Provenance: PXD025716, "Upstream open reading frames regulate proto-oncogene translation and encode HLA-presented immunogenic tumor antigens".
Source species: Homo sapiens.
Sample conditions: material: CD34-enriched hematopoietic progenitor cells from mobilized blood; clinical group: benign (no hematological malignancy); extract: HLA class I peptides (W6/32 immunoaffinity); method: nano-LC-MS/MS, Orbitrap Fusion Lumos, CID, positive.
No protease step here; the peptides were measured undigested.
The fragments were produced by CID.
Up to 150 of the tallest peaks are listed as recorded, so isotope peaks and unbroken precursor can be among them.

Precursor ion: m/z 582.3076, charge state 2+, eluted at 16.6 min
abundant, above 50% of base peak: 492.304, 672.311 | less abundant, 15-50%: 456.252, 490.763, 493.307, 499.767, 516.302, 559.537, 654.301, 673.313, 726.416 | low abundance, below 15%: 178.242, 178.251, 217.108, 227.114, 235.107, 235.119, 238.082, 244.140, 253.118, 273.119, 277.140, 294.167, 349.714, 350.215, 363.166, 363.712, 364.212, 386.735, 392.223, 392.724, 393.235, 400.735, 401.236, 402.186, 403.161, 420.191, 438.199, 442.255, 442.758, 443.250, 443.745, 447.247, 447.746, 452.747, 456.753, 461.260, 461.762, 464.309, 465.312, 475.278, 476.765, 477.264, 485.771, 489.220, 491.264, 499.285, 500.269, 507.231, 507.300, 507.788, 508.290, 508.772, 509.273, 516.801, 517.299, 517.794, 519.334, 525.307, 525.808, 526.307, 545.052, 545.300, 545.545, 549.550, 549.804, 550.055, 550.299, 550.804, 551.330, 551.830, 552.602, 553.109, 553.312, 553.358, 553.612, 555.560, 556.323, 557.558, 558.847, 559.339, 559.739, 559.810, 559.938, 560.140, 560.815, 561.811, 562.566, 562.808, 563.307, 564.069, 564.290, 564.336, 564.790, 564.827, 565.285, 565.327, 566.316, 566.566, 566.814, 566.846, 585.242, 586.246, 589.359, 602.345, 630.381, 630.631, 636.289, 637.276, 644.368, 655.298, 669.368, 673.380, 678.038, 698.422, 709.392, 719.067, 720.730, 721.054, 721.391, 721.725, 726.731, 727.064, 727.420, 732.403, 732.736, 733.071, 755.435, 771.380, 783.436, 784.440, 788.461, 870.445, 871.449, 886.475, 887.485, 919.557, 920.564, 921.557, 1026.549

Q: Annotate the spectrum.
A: 492.304 b4 | 672.311 y6 | 726.416 b6 | 456.252 b8++ | 493.307 b4 M+1 | 673.313 y6 M+1 | 490.763 b9-H2O++ | 499.767 b9++ | 654.301 y6-H2O | 727.420 b6 M+1 | 456.753 b8++ M+1 | 464.309 a4 | 500.269 b9++ M+1 | 783.436 b7 | 491.264 b9-H2O++ M+1 | 655.298 y6-H2O M+1 | 294.167 b2 | 420.191 y4-H2O | 392.223 b7++ | 870.445 y8 | 363.712 b6++ | 393.235 b3 | 784.440 b7 M+1 | 447.247 b8-H2O++ | 507.231 internal PHGQS | 253.118 y2 | 771.380 y7 | 235.119 internal PH | 363.166 y3-H2O | 589.359 b5 | 447.746 b8-H2O++ M+1 | 871.449 y8 M+1 | 465.312 a4 M+1 | 438.199 y4 | 709.392 b6-NH3 | 235.107 y2-H2O | 273.119 internal GQS | 392.724 b7++ M+1 | 698.422 a6 | 475.278 b4-NH3 | 277.140 b2-NH3 | 364.212 b6++ M+1 | 1026.549 y9

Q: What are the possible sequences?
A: HRVVPHGQSF [0.99]

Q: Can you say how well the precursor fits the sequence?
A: The theoretical m/z is 582.3071, which gives an error of +0.9 ppm.

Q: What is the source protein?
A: Calpain-1 catalytic subunit (CAPN1, P07384), residues 132 to 141.

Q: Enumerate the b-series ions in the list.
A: b2, b3, b4, b5, b6, b7, b8 and b9.

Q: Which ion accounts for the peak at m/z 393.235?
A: m/z 393.235 is due to b3, that is, the first 3 residues (HRV), charge 1+.